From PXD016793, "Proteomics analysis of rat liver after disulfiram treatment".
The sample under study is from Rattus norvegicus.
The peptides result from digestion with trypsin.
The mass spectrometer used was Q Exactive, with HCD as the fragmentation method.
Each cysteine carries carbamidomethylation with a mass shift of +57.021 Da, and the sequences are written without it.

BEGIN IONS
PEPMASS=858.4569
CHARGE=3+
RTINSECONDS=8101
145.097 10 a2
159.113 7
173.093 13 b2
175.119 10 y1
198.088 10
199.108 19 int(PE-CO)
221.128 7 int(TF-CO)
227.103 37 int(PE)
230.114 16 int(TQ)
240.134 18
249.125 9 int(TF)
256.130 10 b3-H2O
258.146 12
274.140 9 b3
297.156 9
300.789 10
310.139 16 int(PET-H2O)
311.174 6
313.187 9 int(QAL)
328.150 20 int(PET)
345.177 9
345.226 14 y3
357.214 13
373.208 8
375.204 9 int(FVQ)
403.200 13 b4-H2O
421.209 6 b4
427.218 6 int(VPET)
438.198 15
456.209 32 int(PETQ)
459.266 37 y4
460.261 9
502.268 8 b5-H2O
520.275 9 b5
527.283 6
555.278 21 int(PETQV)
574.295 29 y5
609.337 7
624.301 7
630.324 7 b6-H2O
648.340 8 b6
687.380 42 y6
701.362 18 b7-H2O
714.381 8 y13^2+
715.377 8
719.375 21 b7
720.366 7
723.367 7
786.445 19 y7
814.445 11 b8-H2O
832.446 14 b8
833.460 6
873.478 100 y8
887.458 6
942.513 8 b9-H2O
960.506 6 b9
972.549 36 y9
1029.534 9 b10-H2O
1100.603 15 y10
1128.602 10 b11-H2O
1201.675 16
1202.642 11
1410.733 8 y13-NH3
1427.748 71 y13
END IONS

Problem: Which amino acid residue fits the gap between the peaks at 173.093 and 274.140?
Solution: Gap of 101.047 observed, consistent with residue mass 101.048 for threonine (T).

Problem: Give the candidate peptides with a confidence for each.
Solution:
1. TATFVQALQSVPETQVSVLDNGLR (near certain)